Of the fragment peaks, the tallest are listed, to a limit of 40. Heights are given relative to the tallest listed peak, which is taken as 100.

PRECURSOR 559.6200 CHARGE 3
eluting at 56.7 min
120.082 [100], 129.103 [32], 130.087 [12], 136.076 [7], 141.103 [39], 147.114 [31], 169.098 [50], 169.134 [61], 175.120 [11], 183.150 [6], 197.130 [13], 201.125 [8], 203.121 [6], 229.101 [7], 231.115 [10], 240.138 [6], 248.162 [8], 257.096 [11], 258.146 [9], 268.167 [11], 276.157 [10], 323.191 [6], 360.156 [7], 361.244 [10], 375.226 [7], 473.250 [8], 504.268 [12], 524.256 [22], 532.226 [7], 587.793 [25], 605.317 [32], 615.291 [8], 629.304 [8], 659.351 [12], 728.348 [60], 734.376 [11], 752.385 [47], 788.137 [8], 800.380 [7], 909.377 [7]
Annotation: {"immonium F": 120.08, "int. PV-CO": 169.13, "b(2)": 169.10, "y(6)": 752.39, "a(2)": 141.10, "y(1)-H2O": 129.10, "y(5)": 605.32, "y(1)": 147.11, "int. PV": 197.13, "y(1)-NH3": 130.09, "y(4)": 504.27, "b(3)": 268.17, "y(6)-H2O": 734.38, "y(2)": 276.16, "y(2)-H2O": 258.15, "y(3)": 375.23}
Top hit: APVPC(+57.02)FGPVFTEVEK
Estimated probability: 0.99
Molecular formula: C78H117N17O22S
Calculated monoisotopic mass: 1675.8280 Da
Residues the ladder does not order: A1-P2, P4-V9

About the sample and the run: Species: Homo sapiens. Digestion was done with trypsin. Ion dissociation was performed by HCD.